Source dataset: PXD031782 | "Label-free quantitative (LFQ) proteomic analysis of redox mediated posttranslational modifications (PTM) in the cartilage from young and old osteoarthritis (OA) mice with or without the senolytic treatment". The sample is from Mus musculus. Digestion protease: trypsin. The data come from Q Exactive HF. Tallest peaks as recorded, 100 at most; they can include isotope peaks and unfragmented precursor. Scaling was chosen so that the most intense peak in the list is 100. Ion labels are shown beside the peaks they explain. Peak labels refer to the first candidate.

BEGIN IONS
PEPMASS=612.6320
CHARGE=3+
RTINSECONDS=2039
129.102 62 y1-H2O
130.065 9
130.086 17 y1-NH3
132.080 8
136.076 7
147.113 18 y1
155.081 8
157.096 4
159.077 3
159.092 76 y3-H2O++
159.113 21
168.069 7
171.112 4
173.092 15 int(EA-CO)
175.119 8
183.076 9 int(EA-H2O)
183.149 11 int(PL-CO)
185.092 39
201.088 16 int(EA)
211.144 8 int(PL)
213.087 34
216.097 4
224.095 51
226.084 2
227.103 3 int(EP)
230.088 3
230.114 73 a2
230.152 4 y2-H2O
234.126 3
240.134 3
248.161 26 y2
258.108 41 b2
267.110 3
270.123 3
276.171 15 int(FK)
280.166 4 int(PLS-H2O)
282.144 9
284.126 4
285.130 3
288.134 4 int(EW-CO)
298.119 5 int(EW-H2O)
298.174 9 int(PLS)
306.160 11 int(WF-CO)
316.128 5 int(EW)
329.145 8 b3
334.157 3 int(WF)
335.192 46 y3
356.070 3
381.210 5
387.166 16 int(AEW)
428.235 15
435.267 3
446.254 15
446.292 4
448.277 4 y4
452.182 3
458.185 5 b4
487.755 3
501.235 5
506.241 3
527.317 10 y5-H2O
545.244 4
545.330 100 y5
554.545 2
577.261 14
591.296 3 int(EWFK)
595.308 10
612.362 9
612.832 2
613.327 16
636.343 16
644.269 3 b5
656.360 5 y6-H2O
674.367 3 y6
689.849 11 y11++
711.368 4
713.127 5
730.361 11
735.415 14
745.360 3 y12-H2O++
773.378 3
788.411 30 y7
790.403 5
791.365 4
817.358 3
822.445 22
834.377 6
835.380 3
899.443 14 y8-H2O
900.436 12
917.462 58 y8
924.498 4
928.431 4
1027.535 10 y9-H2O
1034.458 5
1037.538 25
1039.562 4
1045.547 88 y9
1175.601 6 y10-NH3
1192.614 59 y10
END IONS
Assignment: [Carbamidomethyl]-AEAEWFKENEPLSTK
Chance of being right: 0.70
Lower-ranked matches: something unlisted, 0.30
Neutral mass: 1834.874 Da